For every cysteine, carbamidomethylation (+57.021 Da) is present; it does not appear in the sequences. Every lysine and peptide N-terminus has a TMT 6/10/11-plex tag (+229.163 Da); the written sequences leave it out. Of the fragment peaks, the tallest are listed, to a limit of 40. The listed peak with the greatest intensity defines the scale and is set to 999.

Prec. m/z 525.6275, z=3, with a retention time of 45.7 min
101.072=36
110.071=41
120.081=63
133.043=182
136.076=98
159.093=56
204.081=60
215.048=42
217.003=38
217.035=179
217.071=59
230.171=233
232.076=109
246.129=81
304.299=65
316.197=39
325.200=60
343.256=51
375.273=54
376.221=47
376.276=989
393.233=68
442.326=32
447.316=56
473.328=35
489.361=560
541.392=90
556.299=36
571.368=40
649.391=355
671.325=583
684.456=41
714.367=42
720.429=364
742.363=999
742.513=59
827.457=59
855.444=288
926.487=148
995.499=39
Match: YYDAIACLK
How sure: confident
Molecular formula: C67[13C]8H117N13[15N]2O19S
Monoisotopic mass: 1573.8580 Da
Matched intensity: 81%
Bond coverage: 8 of 8
Protein's organism: Rattus norvegicus
Observed mass: 1573.861 Da
Residues the ladder does not order: none
What each peak is:
101.072=36 none
110.071=41 none
120.081=63 none
133.043=182 Imm-C(cam)
136.076=98 Imm-Y
159.093=56 none
204.081=60 internal-AC-CO
215.048=42 none
217.003=38 none
217.035=179 none
217.071=59 none
230.171=233 intact tag
232.076=109 internal-AC
246.129=81 none
304.299=65 none
316.197=39 none
325.200=60 y3^2
343.256=51 none
375.273=54 none
376.221=47 none
376.276=989 y1
393.233=68 b1
442.326=32 none
447.316=56 none
473.328=35 none
489.361=560 y2
541.392=90 none
556.299=36 b2
571.368=40 none
649.391=355 y3
671.325=583 b3
684.456=41 none
714.367=42 a4
720.429=364 y4
742.363=999 b4
742.513=59 none
827.457=59 a5
855.444=288 b5
926.487=148 b6
995.499=39 none

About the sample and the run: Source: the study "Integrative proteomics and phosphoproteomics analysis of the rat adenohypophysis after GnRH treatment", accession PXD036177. The sample under study is from Rattus norvegicus. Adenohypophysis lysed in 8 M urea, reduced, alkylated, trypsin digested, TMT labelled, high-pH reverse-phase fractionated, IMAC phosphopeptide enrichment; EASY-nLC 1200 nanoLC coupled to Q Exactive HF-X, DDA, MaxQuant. Sample conditions: material: adenohypophysis; multiplexed conditions: negative control and GnRH (gonadorelin) treated. Proteins were digested with trypsin. The technique used to fragment the peptides was HCD.